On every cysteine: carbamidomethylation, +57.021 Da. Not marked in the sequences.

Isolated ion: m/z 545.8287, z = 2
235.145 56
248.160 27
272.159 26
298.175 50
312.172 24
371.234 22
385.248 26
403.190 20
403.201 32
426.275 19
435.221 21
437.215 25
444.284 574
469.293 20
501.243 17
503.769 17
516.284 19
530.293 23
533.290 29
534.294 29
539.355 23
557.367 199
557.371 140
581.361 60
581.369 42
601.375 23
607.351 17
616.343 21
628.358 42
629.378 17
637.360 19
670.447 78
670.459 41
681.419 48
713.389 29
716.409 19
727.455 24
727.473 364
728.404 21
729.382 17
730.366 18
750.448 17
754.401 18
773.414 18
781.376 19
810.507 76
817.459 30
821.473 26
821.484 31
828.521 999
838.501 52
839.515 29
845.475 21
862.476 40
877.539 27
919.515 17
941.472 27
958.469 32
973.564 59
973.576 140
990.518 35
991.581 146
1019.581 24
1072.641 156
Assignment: VYTGILPVTK
Match probability: 99%
PTMs: none | Chemical formula: C52H87N11O14 | Calculated monoisotopic mass: 1089.6434 Da | Precursor mass error: -0.5 ppm | Intensity explained: 66% | Backbone bonds with an ion: 7 of 9 | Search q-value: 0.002 | Neutral mass: 1089.643 Da | Order not fixed by the main ion series: P7-V8, T9-K10
Fragment annotation: y8 = 828.521, y4 = 444.284, y7 = 727.473, y5 = 557.367, y9 = 991.581, y9-H2O = 973.576, y6 = 670.447, y8-H2O = 810.507, a2 = 235.145, internal PVT = 298.175, b4-H2O = 403.201, b5 = 534.294, y2 = 248.160, internal TGIL = 385.248, internal TGI = 272.159, y5-H2O = 539.355, internal YTGI = 435.221, y4-H2O = 426.275, b5-H2O = 516.284

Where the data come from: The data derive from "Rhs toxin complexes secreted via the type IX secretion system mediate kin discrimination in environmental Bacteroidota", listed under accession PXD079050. Sample: Chryseobacterium nematophagum. Sample conditions: material: culture supernatant (secreted proteins); time: overnight culture; extract: TCA precipitation. The proteins underwent trypsin digestion. These spectra were measured on timsTOF HT.